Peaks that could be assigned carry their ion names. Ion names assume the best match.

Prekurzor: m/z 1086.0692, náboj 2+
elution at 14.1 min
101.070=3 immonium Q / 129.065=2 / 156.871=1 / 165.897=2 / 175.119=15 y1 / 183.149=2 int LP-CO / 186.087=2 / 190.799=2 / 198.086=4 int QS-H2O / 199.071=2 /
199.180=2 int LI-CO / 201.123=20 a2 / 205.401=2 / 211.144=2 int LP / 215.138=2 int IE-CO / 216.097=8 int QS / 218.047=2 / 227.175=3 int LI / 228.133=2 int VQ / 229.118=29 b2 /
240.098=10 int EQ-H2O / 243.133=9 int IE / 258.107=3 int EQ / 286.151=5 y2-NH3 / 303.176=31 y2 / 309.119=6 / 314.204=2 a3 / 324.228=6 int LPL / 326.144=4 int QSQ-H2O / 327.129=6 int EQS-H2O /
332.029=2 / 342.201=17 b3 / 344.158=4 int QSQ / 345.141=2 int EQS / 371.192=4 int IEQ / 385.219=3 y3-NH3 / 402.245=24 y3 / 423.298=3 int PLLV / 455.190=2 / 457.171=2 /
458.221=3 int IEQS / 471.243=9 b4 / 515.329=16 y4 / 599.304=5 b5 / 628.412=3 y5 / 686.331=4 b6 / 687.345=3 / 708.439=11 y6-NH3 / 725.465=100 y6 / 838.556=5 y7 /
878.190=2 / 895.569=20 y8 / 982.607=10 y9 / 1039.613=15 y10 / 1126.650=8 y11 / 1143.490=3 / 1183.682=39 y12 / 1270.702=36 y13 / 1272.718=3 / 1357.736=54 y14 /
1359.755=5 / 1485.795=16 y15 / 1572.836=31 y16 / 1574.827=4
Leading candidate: DLIEQSQSSGSGSGLPLLVQR
Posterior probability: 0.99
PTMs: none
Formula: C91H155N27O34
Calculated mass: 2170.1230 Da
Share of listed intensity explained: 93%
Backbone bonds with an ion: 19 of 20
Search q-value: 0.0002
Precursor neutral mass: 2170.124 Da
Stretches of unproven order: D1-L2

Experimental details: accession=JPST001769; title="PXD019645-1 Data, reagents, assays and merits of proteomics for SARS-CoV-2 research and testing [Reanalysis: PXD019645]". Enzyme: trypsin. Acquisition was done on Orbitrap Fusion Lumos.